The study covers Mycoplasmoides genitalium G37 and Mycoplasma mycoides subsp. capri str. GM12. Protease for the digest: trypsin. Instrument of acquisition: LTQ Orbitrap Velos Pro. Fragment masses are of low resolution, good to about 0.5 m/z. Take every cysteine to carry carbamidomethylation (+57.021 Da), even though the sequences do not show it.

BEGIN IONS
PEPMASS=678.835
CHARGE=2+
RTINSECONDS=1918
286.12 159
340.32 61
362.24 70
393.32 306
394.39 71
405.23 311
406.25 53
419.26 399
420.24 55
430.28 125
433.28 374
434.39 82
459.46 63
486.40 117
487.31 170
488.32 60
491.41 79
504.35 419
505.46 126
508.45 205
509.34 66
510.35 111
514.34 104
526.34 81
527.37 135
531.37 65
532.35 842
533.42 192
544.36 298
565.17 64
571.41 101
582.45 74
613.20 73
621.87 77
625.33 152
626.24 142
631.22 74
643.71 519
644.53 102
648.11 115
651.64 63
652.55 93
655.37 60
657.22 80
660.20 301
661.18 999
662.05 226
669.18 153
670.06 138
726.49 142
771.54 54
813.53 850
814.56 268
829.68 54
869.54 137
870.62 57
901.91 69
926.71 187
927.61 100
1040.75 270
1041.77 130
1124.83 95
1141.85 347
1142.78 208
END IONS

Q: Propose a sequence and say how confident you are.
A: NTTNISTDYSLK, probability 99%

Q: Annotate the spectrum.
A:
510.35 y4
526.34 b5-H2O
527.37 b5-NH3
544.36 b5
571.41 y10^2
621.87 y11^2
625.33 y5
726.49 y6
813.53 y7
814.56 y7 iso1
829.68 b8-H2O
926.71 y8
927.61 y8 iso1
1040.75 y9
1041.77 y9 iso1
1141.85 y10
1142.78 y10 iso1

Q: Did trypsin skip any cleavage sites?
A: The peptide contains none.